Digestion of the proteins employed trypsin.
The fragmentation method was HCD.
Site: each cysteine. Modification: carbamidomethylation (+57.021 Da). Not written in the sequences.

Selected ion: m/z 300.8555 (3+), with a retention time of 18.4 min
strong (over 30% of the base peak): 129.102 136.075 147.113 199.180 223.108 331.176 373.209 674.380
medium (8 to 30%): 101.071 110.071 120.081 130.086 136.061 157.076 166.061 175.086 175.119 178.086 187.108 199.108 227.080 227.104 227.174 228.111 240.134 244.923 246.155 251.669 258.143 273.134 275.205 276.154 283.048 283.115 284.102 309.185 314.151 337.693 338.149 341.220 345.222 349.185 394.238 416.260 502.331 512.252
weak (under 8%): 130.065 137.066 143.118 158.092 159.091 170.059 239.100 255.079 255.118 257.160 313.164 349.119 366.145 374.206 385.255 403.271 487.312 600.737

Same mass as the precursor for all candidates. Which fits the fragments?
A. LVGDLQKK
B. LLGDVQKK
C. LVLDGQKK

Option B: LLGDVQKK. The b and y ion matches total 4 for A, 10 for B and 4 for C.

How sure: 0.99
Peak annotations: y1 (147.11); y2 (275.21); y3 (403.27); y4 (502.33); y4^2 (251.67); y5^2 (309.19); y6 (674.38); y6^2 (337.69); y7^2 (394.24); b2 (227.17); y1-H2O (129.10); y1-NH3 (130.09); y3-H2O (385.26); a2 (199.18); immonium Q (101.07)